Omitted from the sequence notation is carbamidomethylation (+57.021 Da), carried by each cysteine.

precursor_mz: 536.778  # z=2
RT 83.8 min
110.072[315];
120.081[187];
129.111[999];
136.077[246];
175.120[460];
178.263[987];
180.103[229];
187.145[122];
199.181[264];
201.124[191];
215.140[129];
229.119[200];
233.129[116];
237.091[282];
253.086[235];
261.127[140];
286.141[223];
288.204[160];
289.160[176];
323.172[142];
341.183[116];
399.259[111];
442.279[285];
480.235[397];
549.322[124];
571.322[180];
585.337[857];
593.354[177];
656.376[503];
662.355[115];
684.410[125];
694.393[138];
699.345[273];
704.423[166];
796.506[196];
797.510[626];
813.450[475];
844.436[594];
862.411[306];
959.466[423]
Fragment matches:
mz,ion
585.34,y5
844.44,y8
656.38,y6
175.12,y1
959.47,y9
480.24,y9 2+
286.14,b3
229.12,b2
201.12,a2
Ranked matches: {"LDGMAPALER": "99%"}
Modified residues: none
Molecular formula: C45H77N13O15S
Calculated mass: 1071.5383 Da
Matched intensity: 32%
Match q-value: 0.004
Source protein: Cytochrome P450 monooxygenase protein (RHE_PD00251, Q8KLD8)
Location: 133-142
Organism: Rhizobium etli

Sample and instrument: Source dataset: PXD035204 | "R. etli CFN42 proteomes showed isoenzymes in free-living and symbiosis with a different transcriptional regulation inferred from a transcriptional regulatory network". Sample species: Rhizobium etli CFN 42. Recorded for this sample: strain: CFN42; material: bacteroids from root nodules; setting: symbiosis with Phaseolus vulgaris; time: 18 days post-inoculation. Digested with trypsin. Acquired on LTQ with HCD.